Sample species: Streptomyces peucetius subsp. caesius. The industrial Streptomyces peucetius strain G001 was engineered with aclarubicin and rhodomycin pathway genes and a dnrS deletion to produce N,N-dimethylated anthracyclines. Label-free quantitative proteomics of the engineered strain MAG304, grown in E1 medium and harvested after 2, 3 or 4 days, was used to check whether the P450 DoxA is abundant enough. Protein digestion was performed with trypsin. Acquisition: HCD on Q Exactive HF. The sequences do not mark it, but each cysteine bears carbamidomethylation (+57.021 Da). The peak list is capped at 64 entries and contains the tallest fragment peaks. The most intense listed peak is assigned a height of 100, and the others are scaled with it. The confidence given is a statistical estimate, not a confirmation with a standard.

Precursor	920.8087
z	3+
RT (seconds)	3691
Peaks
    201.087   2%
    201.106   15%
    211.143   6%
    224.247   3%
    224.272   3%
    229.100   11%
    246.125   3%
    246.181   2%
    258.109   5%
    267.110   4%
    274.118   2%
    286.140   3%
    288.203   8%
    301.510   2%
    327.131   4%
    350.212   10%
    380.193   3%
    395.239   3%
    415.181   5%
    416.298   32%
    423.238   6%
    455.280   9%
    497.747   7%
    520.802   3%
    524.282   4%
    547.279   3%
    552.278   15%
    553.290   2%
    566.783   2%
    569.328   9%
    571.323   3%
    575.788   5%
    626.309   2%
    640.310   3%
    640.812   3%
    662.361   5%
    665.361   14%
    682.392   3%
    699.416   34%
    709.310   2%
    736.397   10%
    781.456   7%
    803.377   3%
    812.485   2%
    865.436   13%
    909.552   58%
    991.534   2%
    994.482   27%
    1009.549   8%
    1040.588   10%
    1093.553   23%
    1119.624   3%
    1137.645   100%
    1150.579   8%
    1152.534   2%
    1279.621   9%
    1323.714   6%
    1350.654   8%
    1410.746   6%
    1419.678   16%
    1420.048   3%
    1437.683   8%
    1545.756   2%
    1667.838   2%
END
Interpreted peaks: 1137.65 y_10; 909.55 y_8; 699.42 y_6; 416.30 y_3; 994.48 b_9; 1093.55 b_10; 1419.68 b_14-H2O; 552.28 b_5; 201.11 internal-PM-CO; 665.36 b_6; 865.44 b_8; 229.10 internal-PM; 1040.59 y_9; 736.40 b_7; 350.21 y_6 2+; 455.28 y_8 2+; 569.33 y_10 2+; 1279.62 b_12; 1437.68 b_14; 1350.65 b_13; 1150.58 b_11; 497.75 b_9 2+; 1410.75 y_12; 423.24 b_4; 1323.71 y_11; 211.14 internal-PL; 575.79 b_11 2+; 258.11 internal-GEA; 415.18 internal-WPM; 662.36 y_11 2+; 267.11 internal-HE; 524.28 a_5; 520.80 y_9 2+; 246.13 internal-SW-CO; 803.38 b_15-H2O 2+; 286.14 internal-EVG; 640.81 b_12 2+ iso1; 547.28 b_10 2+; 640.31 b_12 2+; 1119.62 y_10-H2O; 380.19 internal-IHE; 395.24 a_4; 682.39 y_6-NH3; 201.09 internal-AE; 1667.84 y_15; 274.12 internal-SW; 566.78 b_11-H2O 2+; 812.49 y_7
Rank 1: TAIHEIAEEVGEASWPMPLPADLRK
Confidence: 99%
PTMs: none | Monoisotopic mass: 2759.3953 Da | Mass error: +3.3 ppm | Precursor neutral mass: 2759.404 Da | Residues the ladder does not order: T1-H4, P20-D22, L23-K25